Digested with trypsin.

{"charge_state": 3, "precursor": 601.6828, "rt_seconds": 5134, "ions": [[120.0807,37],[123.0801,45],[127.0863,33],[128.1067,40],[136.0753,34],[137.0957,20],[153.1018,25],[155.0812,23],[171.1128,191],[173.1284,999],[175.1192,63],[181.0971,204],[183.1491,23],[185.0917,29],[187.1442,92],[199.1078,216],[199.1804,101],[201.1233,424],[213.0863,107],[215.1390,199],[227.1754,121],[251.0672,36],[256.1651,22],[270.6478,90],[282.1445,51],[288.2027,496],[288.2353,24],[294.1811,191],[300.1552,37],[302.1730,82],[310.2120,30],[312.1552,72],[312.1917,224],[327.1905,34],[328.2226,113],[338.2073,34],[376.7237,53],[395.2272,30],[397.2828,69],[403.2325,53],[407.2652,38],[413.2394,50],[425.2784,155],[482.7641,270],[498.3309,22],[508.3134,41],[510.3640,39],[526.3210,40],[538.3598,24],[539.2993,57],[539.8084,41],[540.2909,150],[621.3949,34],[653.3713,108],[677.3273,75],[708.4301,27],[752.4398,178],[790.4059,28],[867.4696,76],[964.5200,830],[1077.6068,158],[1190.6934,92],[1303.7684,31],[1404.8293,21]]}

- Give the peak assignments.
  y(1) +R: 175.12
y(2) +L: 288.20
y(3) +D: 403.23
y(4) +H: 540.29
y(4)²⁺: 270.65
y(5) +L: 653.37
y(5)²⁺: 327.19
y(6) +V: 752.44
y(6)²⁺: 376.72
y(7) +D: 867.47
y(8) +P: 964.52
y(8)²⁺: 482.76
y(9) +L: 1077.61
y(9)²⁺: 539.30
y(10) +L: 1190.69
y(11) +L: 1303.77
y(12) +T: 1404.83
b(2) +SI: 201.12
b(3) +T: 302.17
b(7)-H2O: 708.43
a(2): 173.13
internal-TP-CO: 171.11
internal-TP-H2O: 181.10
internal-PD-CO: 185.09
internal-IT-CO: 187.14
internal-TP: 199.11
internal-LL-CO: 199.18
internal-PD: 213.09
internal-IT: 215.14
internal-LL: 227.18
internal-TPT-H2O: 282.14
internal-ITP-H2O: 294.18
internal-TPT: 300.16
internal-TLL-H2O: 310.21
internal-PDV: 312.16
internal-ITP: 312.19
internal-TLL: 328.22
internal-ITPT: 413.24
internal-PTLL: 425.28
internal-PTLLL: 538.36
internal-PDVLHD: 677.33

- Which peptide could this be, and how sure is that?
  SITPTLLLPDVLHDLR
Confidence: 99%
Also possible: n/a

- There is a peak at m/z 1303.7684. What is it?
  Peak at m/z 1303.7684, assigned y(11): the last 11 residues (LLLPDVLHDLR), charge 1+.

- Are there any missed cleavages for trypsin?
  Missed sites: 0.